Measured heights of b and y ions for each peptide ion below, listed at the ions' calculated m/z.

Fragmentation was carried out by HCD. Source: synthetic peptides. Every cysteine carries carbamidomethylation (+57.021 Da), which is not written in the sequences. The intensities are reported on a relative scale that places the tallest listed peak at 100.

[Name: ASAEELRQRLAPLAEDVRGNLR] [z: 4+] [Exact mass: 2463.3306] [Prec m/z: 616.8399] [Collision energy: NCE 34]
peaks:
(159.076) 3 b2
(175.119) 8 y1
(230.114) 1 b3
(308.188) 1 y5++
(357.722) 100 y6++
(413.898) 1 y11+++
(415.236) 3 y7++
(459.267) 3 y4
(515.275) 1 y9++
(521.275) 2 b9++
(527.306) 1 y14+++
(577.817) 1 b10++
(613.336) 3 b11++
(620.344) 4 y11++
(655.862) 2 y12++
(712.404) 2 y13++
(718.404) 3 b13++
(726.386) 2 b20+++
(745.749) 1 y19+++
(753.923) 3 b14++
(764.080) 8 b21+++
(769.428) 1 y20+++
(818.444) 4 b15++
(875.958) 51 b16++

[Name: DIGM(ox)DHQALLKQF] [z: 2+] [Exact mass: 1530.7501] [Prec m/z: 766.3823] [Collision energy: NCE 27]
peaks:
(166.086) 11 y1
(229.118) 6 b2
(286.140) 5 b3
(294.145) 65 y2
(422.240) 60 y3
(499.224) 5 b9++
(535.324) 17 y4
(548.202) 4 b5
(550.298) 4 y9++
(619.814) 6 b11++
(623.816) 4 y10++
(648.408) 8 y5
(652.327) 40 y11++
(683.843) 100 b12++
(685.261) 10 b6
(708.869) 23 y12++
(719.445) 7 y6
(813.320) 14 b7
(847.504) 4 y7
(884.357) 21 b8
(984.562) 7 y8
(997.441) 49 b9
(1099.589) 5 y9
(1110.525) 70 b10
(1238.620) 44 b11

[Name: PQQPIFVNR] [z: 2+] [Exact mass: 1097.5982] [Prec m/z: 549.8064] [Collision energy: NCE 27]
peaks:
(175.119) 2 y1
(226.119) 54 b2
(289.162) 4 y2
(324.695) 1 y5++
(354.177) 45 b3
(373.221) 4 y6++
(388.230) 5 y3
(437.251) 1 y7++
(451.230) 1 b4
(501.280) 3 y8++
(535.299) 9 y4
(564.314) 2 b5
(648.383) 4 y5
(711.382) 1 b6
(745.436) 100 y6
(810.451) 1 b7
(873.494) 57 y7
(1001.553) 5 y8

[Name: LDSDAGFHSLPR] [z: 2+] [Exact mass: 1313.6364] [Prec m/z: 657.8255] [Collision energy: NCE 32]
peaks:
(175.119) 22 y1
(229.118) 64 b2
(272.172) 77 y2
(316.150) 9 b3
(378.711) 10 y6++
(385.256) 26 y3
(407.222) 23 y7++
(431.177) 18 b4
(442.741) 69 y8++
(472.288) 92 y4
(500.254) 22 y9++
(502.214) 4 b5
(543.770) 87 y10++
(559.236) 6 b6
(601.283) 55 y11++
(609.347) 100 y5
(706.304) 4 b7
(756.415) 30 y6
(813.437) 95 y7
(843.363) 11 b8
(884.474) 54 y8
(930.395) 11 b9
(999.501) 23 y9
(1043.479) 5 b10
(1086.533) 43 y10
(1201.560) 24 y11

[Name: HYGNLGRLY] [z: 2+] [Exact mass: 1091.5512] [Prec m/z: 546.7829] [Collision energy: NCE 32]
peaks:
(182.081) 4 y1
(295.165) 2 y2
(301.130) 47 b2
(311.190) 1 y5++
(321.653) 1 b6++
(358.151) 2 b3
(399.704) 7 b7++
(451.266) 1 y3
(456.246) 3 b8++
(472.194) 3 b4
(478.253) 1 y8++
(508.288) 7 y4
(585.278) 2 b5
(621.372) 5 y5
(642.299) 1 b6
(735.415) 8 y6
(792.436) 100 y7
(798.401) 1 b7
(955.500) 75 y8

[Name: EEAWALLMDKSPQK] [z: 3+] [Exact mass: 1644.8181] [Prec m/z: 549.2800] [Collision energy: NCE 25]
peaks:
(147.113) 3 y1
(230.132) 3 y4++
(259.092) 5 b2
(275.171) 1 y2
(294.179) 1 y5++
(330.130) 1 b3
(351.693) 1 y6++
(372.224) 2 y3
(417.213) 5 y7++
(459.256) 3 y4
(473.755) 17 y8++
(516.209) 1 b4
(530.297) 25 y9++
(565.816) 100 y10++
(587.246) 1 b5
(587.351) 3 y5
(658.855) 38 y11++
(694.374) 34 y12++
(700.330) 1 b6
(702.378) 5 y6
(758.895) 3 y13++
(813.414) 1 b7
(833.419) 7 y7
(946.503) 4 y8
(1059.482) 1 b9
(1059.587) 1 y9
(1130.624) 1 y10

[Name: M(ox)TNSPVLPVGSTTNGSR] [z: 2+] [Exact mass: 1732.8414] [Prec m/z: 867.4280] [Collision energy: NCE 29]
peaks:
(175.119) 1 y1
(249.090) 17 b2
(262.151) 1 y2
(319.172) 2 y3
(363.133) 5 b3
(433.215) 1 y4
(450.165) 19 b4
(488.246) 2 y10++
(534.263) 2 y5
(544.788) 2 y11++
(547.218) 1 b5
(594.323) 1 y12++
(635.311) 3 y6
(642.849) 4 y13++
(646.286) 7 b6
(686.365) 1 y14++
(722.343) 3 y7
(759.371) 7 b7
(779.364) 14 y8
(856.423) 1 b8
(878.433) 3 y9
(955.492) 1 b9
(975.485) 100 y10
(1012.513) 1 b10
(1088.569) 23 y11
(1099.545) 1 b11
(1187.638) 4 y12
(1284.691) 36 y13
(1371.723) 8 y14
(1485.766) 3 y15
(1586.813) 1 y16

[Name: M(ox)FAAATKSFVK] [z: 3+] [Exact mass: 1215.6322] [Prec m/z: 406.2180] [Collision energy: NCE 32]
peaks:
(147.113) 100 y1
(197.128) 8 y3++
(246.181) 20 y2
(295.111) 6 b2
(304.692) 4 y5++
(355.216) 8 y6++
(366.148) 6 b3
(390.734) 14 y7++
(393.250) 9 y3
(426.253) 19 y8++
(437.185) 2 b4
(461.771) 10 y9++
(480.282) 47 y4
(535.306) 5 y10++
(608.377) 14 y5
(709.424) 13 y6
(851.499) 6 y8
(922.536) 2 y9